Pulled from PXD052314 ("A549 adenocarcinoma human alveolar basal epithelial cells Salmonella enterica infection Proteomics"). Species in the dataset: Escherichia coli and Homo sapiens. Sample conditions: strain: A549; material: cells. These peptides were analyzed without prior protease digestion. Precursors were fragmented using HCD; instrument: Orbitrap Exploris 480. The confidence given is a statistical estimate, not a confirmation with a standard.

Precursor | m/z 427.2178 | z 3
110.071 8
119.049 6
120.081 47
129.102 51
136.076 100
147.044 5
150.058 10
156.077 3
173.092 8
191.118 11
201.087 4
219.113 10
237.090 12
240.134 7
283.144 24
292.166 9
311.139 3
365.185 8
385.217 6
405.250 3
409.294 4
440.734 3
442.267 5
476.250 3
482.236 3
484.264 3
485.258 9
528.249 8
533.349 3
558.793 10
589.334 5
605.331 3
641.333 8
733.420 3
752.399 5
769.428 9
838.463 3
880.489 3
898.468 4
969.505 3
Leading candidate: YFAEKLYKSM (prob. 0.99)
Modifications: none
Formula: C61H90N12O16S
Monoisotopic mass: 1278.6318 Da
Precursor error: -0.2 ppm
Explained intensity: 76%
Bonds covered: 9 of 9
Taxon: Homo sapiens
Neutral mass: 1278.632 Da
Matched peaks: 120.081: imm. F; 136.076: imm. Y; 150.058: y1; 173.092: AE-CO internal; 191.118: FA-CO internal; 201.087: AE internal; 219.113: FA internal; 237.090: y2; 283.144: a2; 292.166: YK internal; 311.139: b2; 365.185: y3; 385.217: y6++; 405.250: KLY internal; 440.734: y7-H2O++; 442.267: AEKL internal; 476.250: y8-H2O++; 485.258: y8++; 528.249: y4; 533.349: KLYK internal; 558.793: y9++; 641.333: y5; 752.399: b6; 769.428: y6; 898.468: y7; 969.505: y8